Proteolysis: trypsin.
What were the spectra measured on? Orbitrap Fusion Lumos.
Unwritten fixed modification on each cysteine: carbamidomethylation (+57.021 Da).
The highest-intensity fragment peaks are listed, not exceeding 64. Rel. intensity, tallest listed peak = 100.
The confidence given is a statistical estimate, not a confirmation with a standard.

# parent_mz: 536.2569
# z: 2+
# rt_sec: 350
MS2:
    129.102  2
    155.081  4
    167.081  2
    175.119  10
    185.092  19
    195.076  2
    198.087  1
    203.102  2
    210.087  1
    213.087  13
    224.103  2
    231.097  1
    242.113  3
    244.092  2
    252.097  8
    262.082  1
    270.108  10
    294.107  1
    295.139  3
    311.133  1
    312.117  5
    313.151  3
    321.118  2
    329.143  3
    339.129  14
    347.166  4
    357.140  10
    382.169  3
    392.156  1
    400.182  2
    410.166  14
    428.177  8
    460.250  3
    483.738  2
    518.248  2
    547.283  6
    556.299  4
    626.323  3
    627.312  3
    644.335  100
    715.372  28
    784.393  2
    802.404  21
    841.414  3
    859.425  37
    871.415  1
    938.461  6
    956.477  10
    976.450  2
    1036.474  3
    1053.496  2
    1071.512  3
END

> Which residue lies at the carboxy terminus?
Arginine (R).

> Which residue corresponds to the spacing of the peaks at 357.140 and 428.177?
The separation is 71.037, consistent with alanine (A) at residue mass 71.037.

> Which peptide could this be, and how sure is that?
DPGSAPSLGDR
Estimated probability: 99%

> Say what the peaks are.
int(PG) 155.081 | y1 175.119 | a2 185.092 | b2-H2O 195.076 | b2 213.087 | a3 242.113 | b3-H2O 252.097 | b3 270.108 | int(PGSA) 313.151 | a4 329.143 | b4-H2O 339.129 | y3 347.166 | b4 357.140 | a5 400.182 | b5-H2O 410.166 | b5 428.177 | y4 460.250 | y5 547.283 | y6-H2O 626.323 | y6-NH3 627.312 | y6 644.335 | y7 715.372 | y8-H2O 784.393 | y8 802.404 | y9-H2O 841.414 | y9 859.425 | y10-H2O 938.461 | y10 956.477

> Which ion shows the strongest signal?
The signal at m/z 644.335 corresponds to y6, namely the last 6 residues (PSLGDR), charge 1+.

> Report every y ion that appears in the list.
y1, y3, y4, y5, y6, y7, y8, y9 and y10.

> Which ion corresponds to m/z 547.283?
For m/z 547.283, the assignment is y5: the last 5 residues (SLGDR), charge 1+.

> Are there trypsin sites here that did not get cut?
No missed sites.